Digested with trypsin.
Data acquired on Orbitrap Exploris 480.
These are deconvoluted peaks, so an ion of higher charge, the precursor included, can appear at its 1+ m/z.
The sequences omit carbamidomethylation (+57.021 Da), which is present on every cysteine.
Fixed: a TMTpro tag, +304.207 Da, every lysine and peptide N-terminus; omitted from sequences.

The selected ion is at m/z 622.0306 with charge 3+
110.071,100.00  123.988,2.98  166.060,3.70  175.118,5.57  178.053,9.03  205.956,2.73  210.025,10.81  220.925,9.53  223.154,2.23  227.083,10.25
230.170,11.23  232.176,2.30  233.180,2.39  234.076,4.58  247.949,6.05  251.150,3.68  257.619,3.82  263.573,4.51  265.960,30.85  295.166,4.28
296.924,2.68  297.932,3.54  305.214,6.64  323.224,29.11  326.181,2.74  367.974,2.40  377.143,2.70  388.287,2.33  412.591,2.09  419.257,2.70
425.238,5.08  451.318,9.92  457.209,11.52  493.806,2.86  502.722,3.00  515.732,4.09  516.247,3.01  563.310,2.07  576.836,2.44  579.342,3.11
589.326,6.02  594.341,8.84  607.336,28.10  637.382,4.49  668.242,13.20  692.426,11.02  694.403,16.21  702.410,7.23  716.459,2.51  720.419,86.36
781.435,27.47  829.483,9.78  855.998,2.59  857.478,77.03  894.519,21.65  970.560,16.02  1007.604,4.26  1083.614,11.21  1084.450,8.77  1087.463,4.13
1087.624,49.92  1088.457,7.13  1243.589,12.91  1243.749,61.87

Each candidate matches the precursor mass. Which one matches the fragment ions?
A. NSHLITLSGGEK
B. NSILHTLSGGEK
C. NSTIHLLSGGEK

Candidate C, NSTIHLLSGGEK. Matched b and y fragment ions: 7 for A, 7 for B and 11 for C.

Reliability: 0.99
Peak identities: 451.318 = y1, 637.382 = y3, 694.403 = y4, 781.435 = y5, 894.519 = y6, 1007.604 = y7, 419.257 = b1, 607.336 = b3, 720.419 = b4, 857.478 = b5, 970.560 = b6, 589.326 = b3-H2O, 702.410 = b4-H2O, 576.836 = b8-H2O++, 579.342 = a3, 692.426 = a4, 829.483 = a5, 223.154 = internal IH-CO, 251.150 = internal IH, 110.071 = Imm-H, 305.214 = cleaved tag